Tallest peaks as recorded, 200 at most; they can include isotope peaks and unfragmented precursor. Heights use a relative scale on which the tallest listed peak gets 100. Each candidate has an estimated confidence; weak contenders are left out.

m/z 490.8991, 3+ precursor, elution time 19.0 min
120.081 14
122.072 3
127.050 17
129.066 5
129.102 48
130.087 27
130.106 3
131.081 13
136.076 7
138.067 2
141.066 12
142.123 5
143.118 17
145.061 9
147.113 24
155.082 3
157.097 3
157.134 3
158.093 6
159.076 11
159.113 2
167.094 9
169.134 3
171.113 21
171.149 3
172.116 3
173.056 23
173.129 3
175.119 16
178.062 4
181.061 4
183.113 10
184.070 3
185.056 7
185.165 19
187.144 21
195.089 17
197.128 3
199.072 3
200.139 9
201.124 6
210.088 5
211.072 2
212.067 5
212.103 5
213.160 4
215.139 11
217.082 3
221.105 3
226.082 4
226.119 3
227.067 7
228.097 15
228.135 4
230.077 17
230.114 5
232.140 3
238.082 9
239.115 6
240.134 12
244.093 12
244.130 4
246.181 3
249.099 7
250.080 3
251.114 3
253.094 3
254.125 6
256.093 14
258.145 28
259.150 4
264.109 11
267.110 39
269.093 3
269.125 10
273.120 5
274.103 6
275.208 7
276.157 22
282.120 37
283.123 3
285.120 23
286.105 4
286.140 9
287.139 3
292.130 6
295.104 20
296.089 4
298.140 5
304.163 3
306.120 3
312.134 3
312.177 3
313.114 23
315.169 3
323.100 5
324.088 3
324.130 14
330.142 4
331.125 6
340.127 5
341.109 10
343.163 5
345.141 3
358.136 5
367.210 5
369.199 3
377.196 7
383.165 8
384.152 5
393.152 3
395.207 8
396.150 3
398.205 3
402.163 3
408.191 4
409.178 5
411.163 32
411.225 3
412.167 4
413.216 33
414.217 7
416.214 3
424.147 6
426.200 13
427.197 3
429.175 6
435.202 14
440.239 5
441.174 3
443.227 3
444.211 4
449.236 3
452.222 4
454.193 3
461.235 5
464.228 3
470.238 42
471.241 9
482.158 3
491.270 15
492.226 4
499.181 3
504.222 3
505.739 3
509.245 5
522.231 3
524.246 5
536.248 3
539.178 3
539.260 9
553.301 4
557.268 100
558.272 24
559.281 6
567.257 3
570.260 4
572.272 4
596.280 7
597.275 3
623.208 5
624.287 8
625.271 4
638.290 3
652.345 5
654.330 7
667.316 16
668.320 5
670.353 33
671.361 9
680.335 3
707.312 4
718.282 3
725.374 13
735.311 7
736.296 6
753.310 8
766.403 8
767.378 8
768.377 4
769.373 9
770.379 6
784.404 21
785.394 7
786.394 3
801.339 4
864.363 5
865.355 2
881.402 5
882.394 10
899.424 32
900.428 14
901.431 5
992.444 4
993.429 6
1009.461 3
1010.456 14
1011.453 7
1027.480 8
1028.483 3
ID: LGDGTQDNLSGHEK
Confidence: secure, 99%
Modifications: none | Theoretical neutral mass: 1469.6746 Da | Matched intensity: 46% | Protein: Aspartate--ammonia ligase (asnA, B4F0D5) | Location: 40-53 | Taxon: Proteus mirabilis | Precursor neutral mass: 1469.675 Da | Residues whose order the peaks leave open: L1-G2
Interpreted peaks: y1 147.11, y2 276.16, y3 413.22, y4 470.24, y5 557.27, y6 670.35, y7 784.40, y8 899.42, y9 1027.48, b2 171.11, b3 286.14, b4 343.16, b5 444.21, b6 572.27, b8 801.34, y1-H2O 129.10, y1-NH3 130.09, y3-H2O 395.21, y4-H2O 452.22, y5-H2O 539.26, y6-H2O 652.35, y7-NH3 767.38, y8-NH3 882.39, y9-H2O 1009.46, y9-NH3 1010.46, b5-H2O 426.20, a2 143.12, a3 258.15, a4 315.17, a5 416.21, GDG internal 230.08, DGT-H2O internal 256.09, SGH-H2O internal 264.11, DGT internal 274.10, SGH internal 282.12, GHE-H2O internal 306.12, GHE internal 324.13, GDGT internal 331.13, TQD internal 345.14, QDN internal 358.14, DGTQ internal 402.16, SGHE internal 411.16, y1-H2O M+1 130.11, b2 M+1 172.12, a3 M+1 259.15, SGH internal M+1 283.12, SGHE internal M+1 412.17, y3 M+1 414.22, y4 M+1 471.24, y5 M+1 558.27, y6 M+1 671.36, y7-NH3 M+1 768.38, y8 M+1 900.43, y8 M+2 901.43, y9-NH3 M+1 1011.45, y9 M+1 1028.48
Apparently also in the isolation window: ASVADVAHGR, 2+, precursor 491.76. Ions: b2 159.08, y1 175.12, y2 232.14, y3 369.20, y4 440.24, y6 654.33, y7 725.37

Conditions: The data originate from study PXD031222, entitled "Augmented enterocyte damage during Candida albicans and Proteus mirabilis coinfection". Organisms in this study: Candida albicans and Proteus mirabilis HI4320. Sample details: strain: HI4320; medium: KBM cell culture medium; treatment: none (unconditioned medium); time: 5 h. Protease: trypsin. Measured on Q Exactive HF.